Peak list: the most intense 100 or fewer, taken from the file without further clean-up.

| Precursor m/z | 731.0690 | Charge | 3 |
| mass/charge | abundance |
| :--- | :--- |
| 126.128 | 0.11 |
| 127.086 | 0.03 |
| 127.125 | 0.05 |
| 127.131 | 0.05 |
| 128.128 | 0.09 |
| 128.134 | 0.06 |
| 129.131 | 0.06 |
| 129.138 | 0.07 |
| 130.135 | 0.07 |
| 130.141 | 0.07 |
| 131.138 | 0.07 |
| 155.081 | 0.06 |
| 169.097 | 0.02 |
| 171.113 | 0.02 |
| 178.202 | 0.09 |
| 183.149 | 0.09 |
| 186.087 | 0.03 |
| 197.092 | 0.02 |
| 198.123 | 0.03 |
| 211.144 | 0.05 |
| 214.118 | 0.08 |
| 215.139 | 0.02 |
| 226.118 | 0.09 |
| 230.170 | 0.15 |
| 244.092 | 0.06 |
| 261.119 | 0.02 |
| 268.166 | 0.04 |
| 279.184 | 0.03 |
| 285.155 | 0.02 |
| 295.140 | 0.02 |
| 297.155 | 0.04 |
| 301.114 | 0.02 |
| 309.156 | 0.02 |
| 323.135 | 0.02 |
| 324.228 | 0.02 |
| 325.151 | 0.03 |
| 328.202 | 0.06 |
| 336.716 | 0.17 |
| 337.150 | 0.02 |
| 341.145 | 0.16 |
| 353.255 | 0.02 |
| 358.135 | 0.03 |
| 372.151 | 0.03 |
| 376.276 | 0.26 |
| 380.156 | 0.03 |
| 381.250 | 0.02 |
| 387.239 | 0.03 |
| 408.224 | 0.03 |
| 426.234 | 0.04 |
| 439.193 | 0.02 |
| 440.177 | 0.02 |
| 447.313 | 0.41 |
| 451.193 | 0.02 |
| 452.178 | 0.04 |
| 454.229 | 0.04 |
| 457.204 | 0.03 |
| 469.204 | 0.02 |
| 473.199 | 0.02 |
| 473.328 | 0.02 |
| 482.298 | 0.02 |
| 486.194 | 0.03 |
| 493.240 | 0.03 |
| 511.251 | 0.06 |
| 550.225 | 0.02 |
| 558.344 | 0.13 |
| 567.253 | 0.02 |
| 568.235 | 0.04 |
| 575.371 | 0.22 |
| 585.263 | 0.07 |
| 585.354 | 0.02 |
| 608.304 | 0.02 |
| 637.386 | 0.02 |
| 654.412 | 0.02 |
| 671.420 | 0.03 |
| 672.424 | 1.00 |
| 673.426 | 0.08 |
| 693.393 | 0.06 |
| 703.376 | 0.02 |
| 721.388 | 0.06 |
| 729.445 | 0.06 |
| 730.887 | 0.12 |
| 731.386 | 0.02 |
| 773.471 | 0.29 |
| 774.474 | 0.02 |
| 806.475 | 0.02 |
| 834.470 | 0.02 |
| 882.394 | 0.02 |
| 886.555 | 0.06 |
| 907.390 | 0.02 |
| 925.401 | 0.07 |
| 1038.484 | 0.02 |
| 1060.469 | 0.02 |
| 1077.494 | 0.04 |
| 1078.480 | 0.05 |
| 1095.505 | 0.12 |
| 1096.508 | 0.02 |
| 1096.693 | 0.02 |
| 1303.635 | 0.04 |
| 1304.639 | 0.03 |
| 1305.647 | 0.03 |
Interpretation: VNAGDQPGADLGPLITPQAK[TMT6plex]
Estimated probability: 0.99
Other contenders: none
Modifications: a TMT 6/10/11-plex tag on K20 | Precursor error: +0.2 ppm | Matched intensity: 82% | Bonds covered: 13 of 19 | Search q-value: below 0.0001 | Source protein: Methylmalonate-semialdehyde/malonate-semialdehyde dehydrogenase [acylating], mitochondrial (Aldh6a1, Q9EQ20) | Species: Mus musculus | Neutral mass: 2190.185 Da | Order taken from the database: V1-N2, G4-D5, P7-D10, P13-L14
Fragment matches: 126.128 (tag reporter), 127.086 (int(PG-28)), 127.125 (tag reporter), 127.131 (tag reporter), 128.128 (tag reporter), 128.134 (tag reporter), 129.131 (tag reporter), 129.138 (tag reporter), 130.135 (tag reporter), 130.141 (tag reporter), 131.138 (tag reporter), 155.081 (int(PG)), 171.113 (int(LG)), 183.149 (int(PL-28)), 186.087 (int(NA)), 197.092 (b2-17), 198.123 (int(QP-28)), 211.144 (int(PL)), 214.118 (b2), 215.139 (int(IT)), 226.118 (int(QP)), 230.170 (tag ion), 244.092 (int(DQ)), 268.166 (int(LGP)), 285.155 (b3), 297.155 (int(PQA)), 301.114 (int(GDQ)), 324.228 (int(PLI)), 325.151 (b4-17), 328.202 (y4-17^2), 336.716 (y4^2), 341.145 (int(DQP)), 358.135 (int(NAGD)), 372.151 (int(AGDQ)), 376.276 (y1), 381.250 (int(LGPL)), 387.239 (y5^2), 439.193 (b5-18), 440.177 (b5-17), 447.313 (y2), 454.229 (int(PGADL)), 457.204 (b5), 511.251 (int(PGADLG)), 558.344 (y3-17), 567.253 (b6-18), 568.235 (b6-17), 575.371 (y3), 585.263 (b6), 654.412 (y4-18), 672.424 (y4), 673.426 (y4+i), 773.471 (y5), 774.474 (y5+i), 886.555 (y6), 907.390 (b10-18), 925.401 (b10), 1038.484 (b11), 1077.494 (b12-18), 1078.480 (b12-17), 1095.505 (b12), 1096.508 (b12+i), 1096.693 (y8)

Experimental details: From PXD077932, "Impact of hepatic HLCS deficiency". The sample derives from Mus musculus. Conditions of this sample: run type: fraction series; material: liver; genotype: Hlcs floxed; time: 24 h fasted; tmt mix: eGFP-injected control and iCre-injected Hlcs liver knockout; fraction: 14. Peptides were generated by digestion with trypsin. Fragment spectra were generated by HCD and measured on Orbitrap Fusion Lumos.